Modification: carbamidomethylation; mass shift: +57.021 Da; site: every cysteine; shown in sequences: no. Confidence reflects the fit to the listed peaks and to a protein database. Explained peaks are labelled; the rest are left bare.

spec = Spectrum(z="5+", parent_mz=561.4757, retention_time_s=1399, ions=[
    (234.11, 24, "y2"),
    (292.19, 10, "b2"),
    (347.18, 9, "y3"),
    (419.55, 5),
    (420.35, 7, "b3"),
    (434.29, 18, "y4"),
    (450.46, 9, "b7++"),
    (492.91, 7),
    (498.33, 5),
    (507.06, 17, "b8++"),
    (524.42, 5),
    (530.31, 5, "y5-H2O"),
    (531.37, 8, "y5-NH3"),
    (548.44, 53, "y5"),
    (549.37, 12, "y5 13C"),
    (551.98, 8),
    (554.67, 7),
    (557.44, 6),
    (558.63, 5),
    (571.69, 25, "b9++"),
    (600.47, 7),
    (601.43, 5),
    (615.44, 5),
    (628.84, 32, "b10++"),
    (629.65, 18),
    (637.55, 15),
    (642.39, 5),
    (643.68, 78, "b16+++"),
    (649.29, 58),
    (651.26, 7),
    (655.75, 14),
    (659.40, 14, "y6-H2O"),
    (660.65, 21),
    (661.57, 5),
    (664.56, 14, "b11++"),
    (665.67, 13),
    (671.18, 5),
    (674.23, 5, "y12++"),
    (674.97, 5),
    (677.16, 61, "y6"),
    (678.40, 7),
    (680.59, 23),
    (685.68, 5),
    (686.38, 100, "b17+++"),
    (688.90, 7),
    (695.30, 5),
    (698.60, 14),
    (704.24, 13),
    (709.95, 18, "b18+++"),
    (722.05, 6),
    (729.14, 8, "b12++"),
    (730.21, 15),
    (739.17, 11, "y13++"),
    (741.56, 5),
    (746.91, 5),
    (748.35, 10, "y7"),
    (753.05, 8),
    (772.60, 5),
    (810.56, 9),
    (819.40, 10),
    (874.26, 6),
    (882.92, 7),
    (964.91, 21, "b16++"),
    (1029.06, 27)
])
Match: YKQLTHQLEDAEERADQAENSLSK (confident)
Mods: none
Explained intensity: 58%
Backbone bonds with an ion: 15 of 23
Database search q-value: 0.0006
Protein match: Myosin-4 (unc-54, P02566)
Residues: 1905-1928
Taxon: Caenorhabditis elegans
Residues the ladder does not order: Y1-K2, L4-Q7, E13-D16, S23-K24

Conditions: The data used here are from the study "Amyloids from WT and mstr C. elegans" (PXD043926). Sample: Caenorhabditis elegans. Conditions of this sample: strain: N2; genotype: wild type; material: whole worms; time: young adult; extract: amyloid enrichment (water-recovered, NaCl-precipitated insoluble fraction). The peptides come from proteins digested with trypsin. Spectra from Orbitrap Fusion Lumos, fragmentation method HCD. MS2 resolution: low (0.5 m/z tolerance).